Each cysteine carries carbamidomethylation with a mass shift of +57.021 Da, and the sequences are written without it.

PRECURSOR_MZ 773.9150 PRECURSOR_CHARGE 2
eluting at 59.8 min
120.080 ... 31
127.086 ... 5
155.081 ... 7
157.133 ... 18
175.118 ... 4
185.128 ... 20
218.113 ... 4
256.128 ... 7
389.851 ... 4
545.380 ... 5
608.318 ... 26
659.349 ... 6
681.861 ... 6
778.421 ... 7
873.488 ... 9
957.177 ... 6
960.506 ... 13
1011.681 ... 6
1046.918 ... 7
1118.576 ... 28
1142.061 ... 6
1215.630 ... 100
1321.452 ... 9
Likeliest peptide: AIFPGTSTLNQIER
Confidence: 99%
Mods: none | Elemental formula: C68H111N19O22 | Calculated mass: 1545.8151 Da | Error: +0.2 ppm | Bonds covered: 6 of 13 | Observed mass: 1545.815 Da | Order not shown by the fragments: A1-I2, G5-T6, S7-L9, N10-E13
Fragment ions:
y1+: 175.118
y5+: 659.349
y8+: 960.506
y10+: 1118.576
y11+: 1215.630
y11++: 608.318
b2+: 185.128
a2+: 157.133
PG-CO internal: 127.086
PG internal: 155.081
PGT internal: 256.128
Imm-F: 120.080

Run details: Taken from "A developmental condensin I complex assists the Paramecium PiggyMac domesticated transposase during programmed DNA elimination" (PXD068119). Sample species: Paramecium tetraurelia. The sample was digested using trypsin. Analysis was carried out on timsTOF Pro 2.